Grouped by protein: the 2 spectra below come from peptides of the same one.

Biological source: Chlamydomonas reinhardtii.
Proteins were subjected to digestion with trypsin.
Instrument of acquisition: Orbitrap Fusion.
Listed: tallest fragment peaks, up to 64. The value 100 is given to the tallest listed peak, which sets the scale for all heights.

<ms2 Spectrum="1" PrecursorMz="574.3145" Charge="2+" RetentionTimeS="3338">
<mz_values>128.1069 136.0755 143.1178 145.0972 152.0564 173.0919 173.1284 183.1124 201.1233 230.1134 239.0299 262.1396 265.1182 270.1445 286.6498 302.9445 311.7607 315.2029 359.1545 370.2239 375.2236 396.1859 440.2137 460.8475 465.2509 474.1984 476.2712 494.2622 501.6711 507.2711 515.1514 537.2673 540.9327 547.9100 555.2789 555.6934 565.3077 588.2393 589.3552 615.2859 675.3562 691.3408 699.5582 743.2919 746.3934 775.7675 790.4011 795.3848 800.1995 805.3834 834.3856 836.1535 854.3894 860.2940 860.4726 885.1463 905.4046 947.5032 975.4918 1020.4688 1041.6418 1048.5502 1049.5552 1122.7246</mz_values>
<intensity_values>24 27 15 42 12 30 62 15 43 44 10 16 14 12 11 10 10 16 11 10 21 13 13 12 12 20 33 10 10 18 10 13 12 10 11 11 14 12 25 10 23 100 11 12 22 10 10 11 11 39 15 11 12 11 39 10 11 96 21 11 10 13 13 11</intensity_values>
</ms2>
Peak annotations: y2 +DK 262.14, y3 +I 375.22, y4 +T 476.27, y5 +I 589.36, y8 +GDV 860.47, y9 +S 947.50, y10 +T 1048.55, b2 +VT 201.12, y9-H2O++ 465.25, b2-H2O 183.11, b3-H2O 270.14, a2 173.13, parent-H2O++ 565.31, int. SGDV 359.15, y10 13C 1049.56
Sequence: VTSGDVITIDK - 0.99

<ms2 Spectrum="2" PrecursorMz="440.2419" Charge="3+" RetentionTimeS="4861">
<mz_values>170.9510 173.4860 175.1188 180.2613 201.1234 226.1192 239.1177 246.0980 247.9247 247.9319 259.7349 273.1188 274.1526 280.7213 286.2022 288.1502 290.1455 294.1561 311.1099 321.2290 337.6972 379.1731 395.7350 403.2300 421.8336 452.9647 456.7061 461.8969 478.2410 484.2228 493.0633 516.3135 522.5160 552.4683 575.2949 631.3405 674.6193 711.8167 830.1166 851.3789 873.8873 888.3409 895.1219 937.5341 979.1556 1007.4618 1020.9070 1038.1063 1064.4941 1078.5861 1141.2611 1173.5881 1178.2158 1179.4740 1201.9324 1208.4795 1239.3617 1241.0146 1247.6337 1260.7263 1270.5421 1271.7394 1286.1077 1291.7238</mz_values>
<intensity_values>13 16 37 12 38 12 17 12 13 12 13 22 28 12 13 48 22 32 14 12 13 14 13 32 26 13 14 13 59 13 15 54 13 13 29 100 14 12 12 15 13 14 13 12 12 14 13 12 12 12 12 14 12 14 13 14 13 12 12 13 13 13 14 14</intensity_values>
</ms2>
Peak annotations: y1 +R 175.12, y2 +D 290.15, y3 +L 403.23, y4 +L 516.31, y5 +D 631.34, b4 379.17, b5 +V 478.24, b6 +P 575.29, b6++ 288.15, y2-NH3 273.12, a3 294.16
Sequence: SPHGVPIDLLDR - 0.99

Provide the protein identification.
RuvB-like helicase (CHLRE_10g442700v5, A8II71).

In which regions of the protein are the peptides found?
VTSGDVITIDK (186-196), SPHGVPIDLLDR (341-352).

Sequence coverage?
Coverage by residue: 23 of 465 (5%).